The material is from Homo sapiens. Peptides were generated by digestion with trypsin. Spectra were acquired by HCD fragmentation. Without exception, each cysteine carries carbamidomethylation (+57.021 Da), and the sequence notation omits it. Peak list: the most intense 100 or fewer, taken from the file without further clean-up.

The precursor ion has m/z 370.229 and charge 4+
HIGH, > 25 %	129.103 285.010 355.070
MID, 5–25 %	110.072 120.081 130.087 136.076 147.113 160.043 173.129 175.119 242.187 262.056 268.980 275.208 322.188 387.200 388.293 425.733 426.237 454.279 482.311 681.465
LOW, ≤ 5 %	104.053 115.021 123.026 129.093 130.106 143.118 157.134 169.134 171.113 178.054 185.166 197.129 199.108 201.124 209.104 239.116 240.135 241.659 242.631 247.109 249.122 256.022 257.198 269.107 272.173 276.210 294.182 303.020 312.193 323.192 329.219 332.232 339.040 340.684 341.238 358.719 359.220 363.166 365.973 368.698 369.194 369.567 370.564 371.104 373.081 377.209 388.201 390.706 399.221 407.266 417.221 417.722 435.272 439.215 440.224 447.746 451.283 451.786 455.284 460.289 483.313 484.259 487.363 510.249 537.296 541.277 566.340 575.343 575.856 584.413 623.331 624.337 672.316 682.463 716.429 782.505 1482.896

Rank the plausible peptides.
{"KSLVMHTPPVLKK": "99%"}

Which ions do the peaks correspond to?
104.053 → imm(M)
110.072 → imm(H)
129.103 → y1-H2O+
130.087 → y1-NH3+
130.106 → y1-H2O+ 13C
147.113 → y1+
199.108 → b2-NH3+
257.198 → y2-H2O+
275.208 → y2+
276.210 → y2+ 13C
312.193 → b3-NH3+
329.219 → b3+
341.238 → y6++
365.973 → precursor-NH3++++
388.293 → y3+
390.706 → b7-NH3++
399.221 → b7++
447.746 → b8++
451.283 → y8-H2O++
451.786 → y8-H2O++ 13C
460.289 → y8++
487.363 → y4+
537.296 → b10-NH3++
566.340 → y10-H2O++
575.343 → y10++
584.413 → y5+
681.465 → y6+
682.463 → y6+ 13C
782.505 → y7+